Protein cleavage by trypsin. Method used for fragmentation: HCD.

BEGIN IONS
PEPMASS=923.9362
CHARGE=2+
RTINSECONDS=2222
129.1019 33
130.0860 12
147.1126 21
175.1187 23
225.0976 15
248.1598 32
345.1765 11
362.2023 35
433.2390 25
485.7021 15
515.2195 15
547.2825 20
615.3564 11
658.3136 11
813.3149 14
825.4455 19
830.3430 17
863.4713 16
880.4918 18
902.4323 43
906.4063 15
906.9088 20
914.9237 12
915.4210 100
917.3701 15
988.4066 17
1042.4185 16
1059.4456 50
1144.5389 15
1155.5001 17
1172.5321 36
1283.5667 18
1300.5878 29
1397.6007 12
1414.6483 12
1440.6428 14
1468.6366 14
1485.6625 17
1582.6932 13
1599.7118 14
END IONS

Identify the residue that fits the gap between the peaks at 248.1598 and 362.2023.
The residue mass of asparagine (N) is 114.0429, which matches the gap of 114.0425.

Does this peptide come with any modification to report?
Yes, it carries carbamylation on the N-terminus.

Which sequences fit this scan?
- [+43.0058]-GREEWESAALQNANTK 99%

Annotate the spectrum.
915.4210 is parent-17^2+ | 1059.4456 is b9 | 1172.5321 is b10 | 362.2023 is y3 | 129.1019 is y1-18 | 248.1598 is y2 | 1300.5878 is b11 | 433.2390 is y4 | 147.1126 is y1 | 547.2825 is y5 | 1283.5667 is b11-17 | 988.4066 is b8 | 1155.5001 is b10-17 | 1485.6625 is b13 | 830.3430 is b6 | 1042.4185 is b9-17 | 485.7021 is b8-18^2+ | 1144.5389 is a10 | 515.2195 is b4 | 917.3701 is b7 | 813.3149 is b6-17 | 1468.6366 is b13-17 | 1599.7118 is b14 | 1582.6932 is b14-17 | 1397.6007 is b12-17 | 130.0860 is y1-17 | 914.9237 is parent-18^2+ | 345.1765 is y3-17 | 658.3136 is y6-17

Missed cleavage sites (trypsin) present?
1: after R2.

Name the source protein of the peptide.
E3 ubiquitin-protein ligase UBR4 (UBR4, Q5T4S7), residues 4900 to 4915.